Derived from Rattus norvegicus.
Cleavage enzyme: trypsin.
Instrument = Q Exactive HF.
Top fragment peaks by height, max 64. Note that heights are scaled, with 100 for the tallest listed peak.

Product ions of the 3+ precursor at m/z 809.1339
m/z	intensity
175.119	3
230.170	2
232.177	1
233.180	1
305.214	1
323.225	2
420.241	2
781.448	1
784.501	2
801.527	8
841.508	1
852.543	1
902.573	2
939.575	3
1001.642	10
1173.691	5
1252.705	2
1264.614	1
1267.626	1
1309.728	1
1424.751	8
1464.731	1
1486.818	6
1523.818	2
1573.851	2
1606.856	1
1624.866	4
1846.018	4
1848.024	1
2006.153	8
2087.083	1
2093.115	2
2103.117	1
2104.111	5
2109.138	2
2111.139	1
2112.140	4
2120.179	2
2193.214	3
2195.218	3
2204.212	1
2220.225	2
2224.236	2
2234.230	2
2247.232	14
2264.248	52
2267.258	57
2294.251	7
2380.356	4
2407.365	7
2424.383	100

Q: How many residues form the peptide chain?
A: 14 residues.

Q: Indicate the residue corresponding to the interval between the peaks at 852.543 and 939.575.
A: They sit 87.032 apart, and that matches serine (S) (residue mass 87.032).

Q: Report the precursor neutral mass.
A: By the relation M = (m/z − 1.00728) × 3, M is 2424.380 Da.

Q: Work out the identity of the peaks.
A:
y(1)	175.119
cleaved tag	305.214
b(1)	420.241
y(4)-NH3	784.501
y(4)	801.527
b(2)	852.543
y(5)	902.573
b(3)	939.575
y(6)	1001.642
y(8)	1173.691
b(6)	1252.705
b(7)	1309.728
b(8)	1424.751
y(11)	1486.818
b(9)	1523.818
y(12)	1573.851
b(10)-H2O	1606.856
b(10)	1624.866
y(13)	2006.153
b(13)-NH3	2234.230

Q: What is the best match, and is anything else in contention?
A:
- [+304.2071]-DK[+304.2071]SPSEGDVTPPK[+304.2071]R (very high, 99%)

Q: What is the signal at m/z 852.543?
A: The peak at m/z 852.543 belongs to b(2), i.e. the first 2 residues (DK), charge 1+.

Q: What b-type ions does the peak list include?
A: b1, b2, b3, b6, b7, b8, b9 and b10.

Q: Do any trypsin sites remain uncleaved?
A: Number missed: 2, directly after K2 and K13.

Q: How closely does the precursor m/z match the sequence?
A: The error is +0.2 ppm, given a calculated m/z of 809.1338.